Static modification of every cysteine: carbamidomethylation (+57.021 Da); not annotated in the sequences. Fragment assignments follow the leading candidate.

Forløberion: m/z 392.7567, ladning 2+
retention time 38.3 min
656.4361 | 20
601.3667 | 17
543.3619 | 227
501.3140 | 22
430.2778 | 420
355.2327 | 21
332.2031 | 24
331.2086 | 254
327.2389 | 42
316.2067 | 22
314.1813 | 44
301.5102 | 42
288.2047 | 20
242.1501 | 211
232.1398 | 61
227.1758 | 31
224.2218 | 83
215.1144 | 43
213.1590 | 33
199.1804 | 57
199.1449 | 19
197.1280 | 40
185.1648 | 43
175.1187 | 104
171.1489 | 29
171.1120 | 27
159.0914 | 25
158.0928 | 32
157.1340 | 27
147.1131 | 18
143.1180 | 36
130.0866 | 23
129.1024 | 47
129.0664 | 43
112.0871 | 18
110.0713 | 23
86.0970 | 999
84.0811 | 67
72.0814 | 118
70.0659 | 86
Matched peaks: 175.1187 is y1 +R; 232.1398 is y2 +G; 331.2086 is y3 +V; 430.2778 is y4 +V; 501.3140 is y5 +A; 171.1120 is b2 +LG; 355.2327 is b4 +LA; 158.0928 is y1-17; 215.1144 is y2-17; 314.1813 is y3-17; 143.1180 is a2; 327.2389 is a4; 171.1489 is int. VV-28; 199.1449 is int. VV; 242.1501 is int. GLA; 72.0814 is imm V; 86.0970 is imm L/I; 112.0871 is imm R-17
Plausible peptides:
1. LGLAVVGR, probability 0.85
2. QLIALAR, probability 0.10
Mods: none | Chemical formula: C35H65N11O9 | Cleavages seen: 6 of 7

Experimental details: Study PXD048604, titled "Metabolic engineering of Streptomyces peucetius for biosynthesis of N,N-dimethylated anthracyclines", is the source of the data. organism=Streptomyces peucetius subsp. caesius. For digestion, trypsin was used. Mass spectrometer: Q Exactive HF. Fragmentation method: HCD.